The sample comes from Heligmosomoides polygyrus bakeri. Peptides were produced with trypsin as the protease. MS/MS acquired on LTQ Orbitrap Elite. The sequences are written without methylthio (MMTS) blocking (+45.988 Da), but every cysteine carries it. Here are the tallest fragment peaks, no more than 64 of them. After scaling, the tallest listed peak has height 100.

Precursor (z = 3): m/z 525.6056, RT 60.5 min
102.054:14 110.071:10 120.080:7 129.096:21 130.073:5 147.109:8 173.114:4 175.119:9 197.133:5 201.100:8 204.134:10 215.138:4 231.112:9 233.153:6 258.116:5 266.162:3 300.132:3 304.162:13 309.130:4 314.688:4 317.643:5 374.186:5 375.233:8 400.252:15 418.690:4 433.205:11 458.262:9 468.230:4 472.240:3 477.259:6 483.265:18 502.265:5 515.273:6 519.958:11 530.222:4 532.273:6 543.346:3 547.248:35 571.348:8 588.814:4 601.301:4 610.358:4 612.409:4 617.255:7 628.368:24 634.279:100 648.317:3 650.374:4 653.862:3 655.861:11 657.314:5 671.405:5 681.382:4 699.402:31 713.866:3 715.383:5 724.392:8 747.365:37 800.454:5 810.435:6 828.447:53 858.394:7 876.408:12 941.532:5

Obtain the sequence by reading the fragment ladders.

Neutral precursor mass: 1573.795 Da, from m/z 525.6056 at charge 3+.

y fragments, read from the C-terminus, starting with one water and one proton (19.018):
y1 175.119: +156.101 = R
y2 304.162: +129.043 = E
y3 433.205: +129.043 = E
y4 547.248: +114.043 = N
y5 634.279: +87.031 = S
y6 747.365: +113.086 = L/I
y7 876.408: +129.043 = E
Whole peptide (MH+) minus the last y ion: 698.39 = a stretch of undetermined residues

b ladder from the N-terminus, baseline proton = 1.007:
b? 458.262: +457.255 = a stretch of undetermined residues
b? 571.348: +113.086 = L/I
b? 628.368: +57.020 = G
b? 699.402: +71.034 = A
b? 828.447: +129.045 = E
b? 941.532: +113.085 = L/I

These singly charged ions give only part of the sequence: <457.255>LGAELSNEER. Read L as L or I.

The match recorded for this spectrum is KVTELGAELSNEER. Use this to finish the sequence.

457.255 Da is KVTE, whose residues add up to 457.254.
Calculated mass 1573.795 Da; observed 1573.795 Da.

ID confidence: 99%
Peak identities: 102.05 [imm. E] | 175.12 [y(1)] | 304.16 [y(2)] | 309.13 [y(5)-NH3++] | 314.69 [b(6)++] | 317.64 [y(5)++] | 374.19 [y(6)++] | 433.21 [y(3)] | 458.26 [b(4)] | 530.22 [y(4)-NH3] | 547.25 [y(4)] | 571.35 [b(5)] | 610.36 [b(6)-H2O] | 617.26 [y(5)-NH3] | 628.37 [b(6)] | 634.28 [y(5)] | 671.41 [a(7)] | 699.40 [b(7)] | 747.37 [y(6)] | 800.45 [a(8)] | 810.44 [b(8)-H2O] | 828.45 [b(8)] | 858.39 [y(7)-H2O] | 876.41 [y(7)] | 941.53 [b(9)]